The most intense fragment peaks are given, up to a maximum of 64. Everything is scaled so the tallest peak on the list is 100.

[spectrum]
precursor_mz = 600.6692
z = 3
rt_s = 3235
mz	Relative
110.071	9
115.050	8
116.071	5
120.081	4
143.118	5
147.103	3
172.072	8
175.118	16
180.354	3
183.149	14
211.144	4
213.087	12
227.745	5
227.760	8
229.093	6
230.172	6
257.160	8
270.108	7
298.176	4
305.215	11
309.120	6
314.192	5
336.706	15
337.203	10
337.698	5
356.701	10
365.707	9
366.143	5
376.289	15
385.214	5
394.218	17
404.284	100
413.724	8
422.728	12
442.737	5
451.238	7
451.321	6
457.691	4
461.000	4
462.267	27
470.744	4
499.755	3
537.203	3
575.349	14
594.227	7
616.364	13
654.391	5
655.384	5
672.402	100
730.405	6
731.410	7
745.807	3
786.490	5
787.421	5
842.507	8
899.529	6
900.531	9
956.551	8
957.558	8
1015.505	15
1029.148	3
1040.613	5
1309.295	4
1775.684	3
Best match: (tmtpro)-VPN(deam)GGGGGGGLPISTVR
Conf.: confident, 98%
Chemical formula: C71[13C]7H131N21[15N]2O25 | Intensity explained: 66% | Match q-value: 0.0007 | Organism: Homo sapiens | Order not fixed by the main ion series: P2-N3, S14-V16
Annotation: 175.118 y1, 462.267 y4, 575.349 y5, 672.402 y6, 336.706 y6 2+, 842.507 y8, 899.529 y9, 956.551 y10, 404.284 b1, 616.364 b3, 730.405 b5, 787.421 b6, 1015.505 b10, 257.160 y2-NH3, 654.391 y6-H2O, 376.289 a1, 115.050 internal-GG, 172.072 internal-GGG, 183.149 internal-LP-CO, 211.144 internal-LP, 213.087 internal-PN(deam), 229.093 internal-GGGG, 270.108 internal-PN(deam)G, 298.176 internal-PIS, 305.215 whole tag, 957.558 y10 isotope

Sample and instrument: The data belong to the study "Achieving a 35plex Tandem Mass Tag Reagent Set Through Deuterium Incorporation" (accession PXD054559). Sampled organism(s): Homo sapiens. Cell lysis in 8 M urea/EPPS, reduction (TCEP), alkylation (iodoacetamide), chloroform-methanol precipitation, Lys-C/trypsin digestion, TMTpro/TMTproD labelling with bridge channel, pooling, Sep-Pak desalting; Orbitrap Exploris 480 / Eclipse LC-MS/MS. Sample details: material: cells. Proteins were proteolysed with trypsin. The data were collected using HCD fragmentation.